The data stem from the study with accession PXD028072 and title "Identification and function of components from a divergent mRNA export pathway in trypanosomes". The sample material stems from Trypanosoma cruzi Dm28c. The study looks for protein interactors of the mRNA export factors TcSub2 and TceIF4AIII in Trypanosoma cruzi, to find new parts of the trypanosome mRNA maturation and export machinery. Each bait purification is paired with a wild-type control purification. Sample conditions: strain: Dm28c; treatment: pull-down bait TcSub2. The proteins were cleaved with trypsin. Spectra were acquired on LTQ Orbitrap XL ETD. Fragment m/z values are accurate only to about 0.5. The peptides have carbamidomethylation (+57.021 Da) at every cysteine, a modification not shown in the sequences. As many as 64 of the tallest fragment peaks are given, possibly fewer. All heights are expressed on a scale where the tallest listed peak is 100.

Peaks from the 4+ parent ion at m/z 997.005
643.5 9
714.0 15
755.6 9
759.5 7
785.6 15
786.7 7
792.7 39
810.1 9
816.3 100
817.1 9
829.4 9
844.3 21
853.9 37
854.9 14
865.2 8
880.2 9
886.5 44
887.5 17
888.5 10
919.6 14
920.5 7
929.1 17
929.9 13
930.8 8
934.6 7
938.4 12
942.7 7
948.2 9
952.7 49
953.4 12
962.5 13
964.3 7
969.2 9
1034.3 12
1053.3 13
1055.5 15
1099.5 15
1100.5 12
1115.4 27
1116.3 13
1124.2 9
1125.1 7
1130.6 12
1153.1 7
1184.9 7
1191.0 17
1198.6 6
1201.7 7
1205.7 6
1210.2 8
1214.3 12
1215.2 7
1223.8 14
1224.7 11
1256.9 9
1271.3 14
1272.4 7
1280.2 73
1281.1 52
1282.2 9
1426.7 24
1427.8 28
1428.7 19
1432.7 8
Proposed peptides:
1. SELANAIREN(deam)GFEHPSEVQHQALPQAMLGADILAQAK, 70%
2. SELAN(deam)AIRENGFEHPSEVQHQALPQAMLGADILAQAK, 10%
The site of the modification is ambiguous.
Precursor neutral mass: 3983.991 Da
Labelled peaks (best match):
y6	643.5
y14^2+	714.0
b14^2+	785.6
b21^3+	792.7
b22^3+	816.3
y8	829.4
b23^3+	853.9
y9	886.5
y9 isotope	887.5
b26^3+	952.7
b19^2+	1055.5
b10	1099.5
b10 isotope	1100.5
b20^2+	1124.2
y11	1130.6
y12	1201.7
b22^2+	1223.8
b35^3+ or y35^3+	1256.9
b23-H2O^2+	1271.3
b23^2+	1280.2
y14	1426.7
b13	1432.7